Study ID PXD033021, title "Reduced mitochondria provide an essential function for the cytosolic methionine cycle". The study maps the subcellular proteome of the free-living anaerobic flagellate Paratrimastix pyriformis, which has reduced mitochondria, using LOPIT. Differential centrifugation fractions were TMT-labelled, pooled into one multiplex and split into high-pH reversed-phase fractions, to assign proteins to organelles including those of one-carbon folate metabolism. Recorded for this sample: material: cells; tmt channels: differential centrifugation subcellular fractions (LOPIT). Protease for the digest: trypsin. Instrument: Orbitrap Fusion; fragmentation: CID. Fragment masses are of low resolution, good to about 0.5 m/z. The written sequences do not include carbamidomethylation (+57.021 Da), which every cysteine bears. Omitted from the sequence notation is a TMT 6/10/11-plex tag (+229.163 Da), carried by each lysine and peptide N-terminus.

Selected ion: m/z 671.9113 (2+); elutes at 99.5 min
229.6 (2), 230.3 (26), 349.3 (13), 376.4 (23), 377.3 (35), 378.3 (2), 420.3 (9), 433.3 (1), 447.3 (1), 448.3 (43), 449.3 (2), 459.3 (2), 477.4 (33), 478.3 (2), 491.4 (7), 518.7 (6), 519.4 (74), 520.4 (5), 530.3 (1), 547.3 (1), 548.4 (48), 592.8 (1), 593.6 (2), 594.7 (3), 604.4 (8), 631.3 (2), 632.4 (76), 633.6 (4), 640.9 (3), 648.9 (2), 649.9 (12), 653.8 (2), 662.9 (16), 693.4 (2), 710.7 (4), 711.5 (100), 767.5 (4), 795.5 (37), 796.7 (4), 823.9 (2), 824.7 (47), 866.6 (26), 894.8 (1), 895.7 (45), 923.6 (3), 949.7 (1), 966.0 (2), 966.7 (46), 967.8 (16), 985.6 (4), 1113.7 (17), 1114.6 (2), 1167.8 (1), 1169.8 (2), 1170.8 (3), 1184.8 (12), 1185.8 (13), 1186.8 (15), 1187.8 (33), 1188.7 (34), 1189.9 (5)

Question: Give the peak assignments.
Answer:
a1 349.3
y1 376.4
b1 377.3
b1 iso1 378.3
a2 420.3
b2 448.3
b2 iso1 449.3
y2 477.4
y2 iso1 478.3
a3 491.4
b3 519.4
b3 iso1 520.4
y3 548.4
a4 604.4
b4 632.4
precursor-H2O++ 662.9
y4-H2O 693.4
y4 711.5
a5 767.5
b5 795.5
y5 824.7
b6 866.6
y6 895.7
y7 966.7
y7 iso1 967.8

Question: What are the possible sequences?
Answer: FAAIYATK (almost certain)

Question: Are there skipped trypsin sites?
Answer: It has none.

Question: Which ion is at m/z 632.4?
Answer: The peak at m/z 632.4 is assigned to b4, which represents the first 4 residues (FAAI), charge 1+.

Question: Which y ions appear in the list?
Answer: y1, y2, y3, y4, y5, y6 and y7.